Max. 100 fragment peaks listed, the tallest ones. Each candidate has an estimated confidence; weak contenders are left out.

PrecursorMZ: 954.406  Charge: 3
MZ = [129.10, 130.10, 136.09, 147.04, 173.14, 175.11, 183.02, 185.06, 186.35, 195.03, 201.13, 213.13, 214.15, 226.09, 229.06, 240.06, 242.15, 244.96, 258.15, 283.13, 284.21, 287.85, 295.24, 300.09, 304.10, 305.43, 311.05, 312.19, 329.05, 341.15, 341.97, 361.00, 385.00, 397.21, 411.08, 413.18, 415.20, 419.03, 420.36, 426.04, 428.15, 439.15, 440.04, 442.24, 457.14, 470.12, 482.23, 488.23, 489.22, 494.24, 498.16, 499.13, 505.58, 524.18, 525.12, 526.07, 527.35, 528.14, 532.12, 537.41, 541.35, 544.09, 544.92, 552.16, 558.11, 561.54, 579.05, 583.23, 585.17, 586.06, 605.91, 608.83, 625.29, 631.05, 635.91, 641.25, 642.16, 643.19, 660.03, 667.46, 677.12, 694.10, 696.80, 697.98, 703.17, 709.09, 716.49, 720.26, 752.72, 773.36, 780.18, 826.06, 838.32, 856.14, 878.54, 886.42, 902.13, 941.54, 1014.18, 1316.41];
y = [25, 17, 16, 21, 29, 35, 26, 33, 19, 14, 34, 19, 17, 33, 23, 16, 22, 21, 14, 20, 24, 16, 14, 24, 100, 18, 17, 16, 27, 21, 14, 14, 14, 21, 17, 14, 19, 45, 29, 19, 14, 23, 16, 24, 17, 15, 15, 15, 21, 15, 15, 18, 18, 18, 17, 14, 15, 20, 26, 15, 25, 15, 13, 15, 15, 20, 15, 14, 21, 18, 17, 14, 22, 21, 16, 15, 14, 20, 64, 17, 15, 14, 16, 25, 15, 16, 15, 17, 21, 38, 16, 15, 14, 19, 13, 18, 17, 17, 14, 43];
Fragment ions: no assignments
Proposed peptide: not identified
Observed mass: 2860.196 Da

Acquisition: The sample material stems from Mus musculus. The measurements were made on Orbitrap Fusion Lumos. Fragments were measured at unit resolution, so match them within 0.5 m/z.